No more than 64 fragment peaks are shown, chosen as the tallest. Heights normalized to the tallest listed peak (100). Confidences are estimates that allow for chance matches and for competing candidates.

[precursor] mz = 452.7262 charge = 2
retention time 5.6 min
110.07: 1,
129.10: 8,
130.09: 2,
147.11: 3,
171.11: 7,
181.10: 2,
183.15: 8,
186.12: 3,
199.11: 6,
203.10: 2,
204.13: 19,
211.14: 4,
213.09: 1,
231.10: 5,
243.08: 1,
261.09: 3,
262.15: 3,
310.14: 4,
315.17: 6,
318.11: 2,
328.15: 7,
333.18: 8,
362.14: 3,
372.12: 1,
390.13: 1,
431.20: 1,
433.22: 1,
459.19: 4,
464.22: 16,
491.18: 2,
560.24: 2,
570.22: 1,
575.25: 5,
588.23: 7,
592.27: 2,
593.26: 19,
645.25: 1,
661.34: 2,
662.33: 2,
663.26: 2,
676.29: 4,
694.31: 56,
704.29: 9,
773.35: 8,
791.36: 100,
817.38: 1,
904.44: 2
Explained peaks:
- 147.11: y1
- 204.13: y2
- 333.18: y3
- 464.22: y4
- 593.26: y5
- 694.31: y6
- 791.36: y7
- 211.14: b2
- 129.10: y1-18
- 130.09: y1-17
- 186.12: y2-18
- 315.17: y3-18
- 575.25: y5-18
- 676.29: y6-18
- 773.35: y7-18
- 183.15: a2
- 904.44: precursor
- 171.11: internal PT-28
- 181.10: internal PT-18
- 199.11: internal PT
- 203.10: internal TE-28
- 213.09: internal TE-18
- 231.10: internal TE
- 243.08: internal EM-18
- 261.09: internal EM
- 310.14: internal PTE-18
- 318.11: internal MEG
- 328.15: internal PTE
- 362.14: internal TEM
- 372.12: internal EME-18
- 390.13: internal EME
- 459.19: internal PTEM
- 491.18: internal TEME
- 588.23: internal PTEME
- 645.25: internal PTEMEG
Ranked matches:
1. LPTEMEGK | 0.99
PTMs: none
Elemental formula: C38H65N9O14S
Error: +0.7 ppm
Cleavages seen: 7 of 7
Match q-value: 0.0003
Measured neutral mass: 903.438 Da

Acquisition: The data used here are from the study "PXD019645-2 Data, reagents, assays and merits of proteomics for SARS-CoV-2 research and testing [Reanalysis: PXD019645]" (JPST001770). Cleaved with trypsin. Instrument for these spectra: Orbitrap Fusion Lumos.